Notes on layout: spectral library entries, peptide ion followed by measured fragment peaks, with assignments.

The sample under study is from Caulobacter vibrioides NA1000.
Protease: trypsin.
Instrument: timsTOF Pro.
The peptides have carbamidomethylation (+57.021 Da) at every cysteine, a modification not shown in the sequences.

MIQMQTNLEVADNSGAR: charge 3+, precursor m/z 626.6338
219.130	6	?
245.129	5	b2
291.105	6	?
303.178	6	y3
328.129	7	?
350.174	8	?
362.164	6	?
370.154	5	?
372.147	7	?
373.191	26	b3
395.197	7	y8 2+
409.193	5	?
432.598	5	?
470.656	6	?
487.200	6	b4-NH3
489.210	6	int QMQT
495.667	6	?
499.167	5	?
504.249	44	y5
519.211	7	?
525.656	5	?
543.590	6	?
545.263	6	?
548.066	6	?
565.705	5	?
580.800	9	?
589.271	5	?
601.264	9	y6-H2O
610.787	5	?
619.281	100	y6
620.265	9	?
632.287	10	b5
648.808	5	?
665.296	8	?
669.817	5	?
673.286	7	y7-NH3
673.309	7	?
674.325	5	?
674.827	6	?
690.318	71	y7
698.329	7	?
699.305	6	?
699.323	8	?
715.309	8	?
717.305	7	?
719.322	10	?
733.336	6	b6
734.283	6	?
737.333	5	?
753.377	6	?
754.355	6	?
772.369	9	y8-NH3
784.339	9	?
789.350	6	?
789.389	98	y8
798.919	6	?
804.356	8	?
813.358	6	?
817.902	5	?
830.376	5	?
847.377	15	b7
918.429	31	y9
960.461	19	b8
1031.528	6	y10
P(correct): 0.99

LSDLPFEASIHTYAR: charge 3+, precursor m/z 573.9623
316.147	21	b3
345.666	29	?
358.152	15	?
400.237	15	?
407.209	29	?
409.224	38	y3
414.128	19	?
420.186	22	?
420.212	27	?
426.225	25	?
427.197	24	?
465.223	22	?
481.210	17	?
481.255	20	?
490.231	28	?
497.265	20	?
498.297	25	?
506.101	30	?
515.291	19	?
516.276	15	?
542.254	21	?
542.597	63	?
544.761	35	?
551.248	20	?
552.286	17	?
553.239	23	?
567.272	9	?
581.287	20	?
594.279	30	?
596.292	27	?
604.351	15	?
646.326	100	y11 2+
647.832	32	?
690.399	30	?
713.390	18	?
718.375	38	?
760.413	17	y6
769.378	24	?
805.463	22	?
831.440	11	?
847.438	19	y7
848.997	6	?
851.519	10	?
865.447	12	?
918.473	27	y8
978.538	9	?
993.475	20	?
1032.540	16	?
1035.468	14	?
1047.519	22	y9
1049.544	17	?
1049.657	9	?
1194.570	17	y10
1196.623	18	?
1292.626	9	?
P(correct): 0.99

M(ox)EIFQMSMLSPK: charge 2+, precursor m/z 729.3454
244.165	18	y2
249.093	34	a2
252.875	9	?
277.032	11	?
277.087	46	b2
296.070	8	?
298.140	18	?
308.156	11	?
316.169	9	?
327.177	10	?
331.196	71	y3
332.192	9	?
363.177	8	?
372.156	11	b3-H2O
373.149	12	?
390.169	100	b3
394.168	10	?
400.190	8	?
407.174	10	int FQM
424.152	9	?
445.282	17	?
446.151	8	?
458.243	15	?
465.667	12	?
501.253	10	?
504.044	13	?
515.219	10	?
524.221	18	?
527.760	14	?
568.212	11	?
577.319	9	?
580.222	10	?
590.275	8	?
591.256	11	?
592.832	10	?
599.669	8	?
601.302	11	b5-CH4SO
635.301	9	?
651.784	16	?
653.236	8	?
655.833	8	y11 2+
662.356	18	y6
678.299	9	?
689.272	9	?
694.337	11	?
697.859	10	?
700.891	10	?
709.862	9	?
718.364	10	?
766.775	18	?
774.442	9	?
793.397	47	y7
839.367	10	?
878.344	10	?
881.482	13	?
899.989	9	?
904.429	15	y8-NH3
921.484	16	?
922.462	13	?
973.536	11	?
1068.525	56	y9
1121.483	8	?
1181.616	9	y10
1440.661	23	?
P(correct): 0.99